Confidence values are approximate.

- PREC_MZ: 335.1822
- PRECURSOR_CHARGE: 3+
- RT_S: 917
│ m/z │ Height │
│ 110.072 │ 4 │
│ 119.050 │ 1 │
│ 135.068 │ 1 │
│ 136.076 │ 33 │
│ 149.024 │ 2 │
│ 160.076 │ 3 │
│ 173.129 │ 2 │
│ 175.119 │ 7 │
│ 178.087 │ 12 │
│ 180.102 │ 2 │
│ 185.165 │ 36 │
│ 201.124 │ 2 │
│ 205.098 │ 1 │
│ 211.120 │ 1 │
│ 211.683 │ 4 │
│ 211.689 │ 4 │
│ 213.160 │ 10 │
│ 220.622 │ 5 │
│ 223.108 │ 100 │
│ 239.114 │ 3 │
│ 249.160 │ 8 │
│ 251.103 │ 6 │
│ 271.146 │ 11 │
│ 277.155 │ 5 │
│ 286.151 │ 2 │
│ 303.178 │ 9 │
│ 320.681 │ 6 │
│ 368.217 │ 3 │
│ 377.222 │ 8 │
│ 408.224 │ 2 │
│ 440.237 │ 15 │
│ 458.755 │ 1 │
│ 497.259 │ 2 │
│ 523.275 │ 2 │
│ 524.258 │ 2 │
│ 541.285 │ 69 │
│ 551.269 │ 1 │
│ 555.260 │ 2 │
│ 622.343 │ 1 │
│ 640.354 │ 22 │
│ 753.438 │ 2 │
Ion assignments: imm H 110.072, imm Y 136.076, int VT-CO 173.129, y1 175.119, int LV-CO 185.165, int VT 201.124, int TH-CO 211.120, int LV 213.160, y3 2+ 220.622, a2 223.108, int TH 239.114, int YL-CO 249.160, b2 251.103, y4 2+ 271.146, int YL 277.155, y2-NH3 286.151, y2 303.178, y5 2+ 320.681, y6-H2O 2+ 368.217, y6 2+ 377.222, y3 440.237, y7 2+ 458.755, y4-H2O 523.275, y4-NH3 524.258, y4 541.285, y5-H2O 622.343, y5 640.354, y6 753.438
Best candidate: SYLVTHQR
Match probability: 99%
Alternatives: none
Precursor error: +0.1 ppm; Matched intensity: 91%; Cleavages seen: 7 of 7; Protein match: Zinc finger protein 316 (ZNF316, A6NFI3); Residues: 442-449; Observed mass: 1002.525 Da

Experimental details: The sample material stems from Homo sapiens. Sample conditions: strain: U2OS; material: cells; extract: SUMO-modified peptides enriched; method: Q Exactive HF, fractionated; fraction: fraction 3. The protein sample was treated with trypsin for digestion. Fragmentation mode: HCD.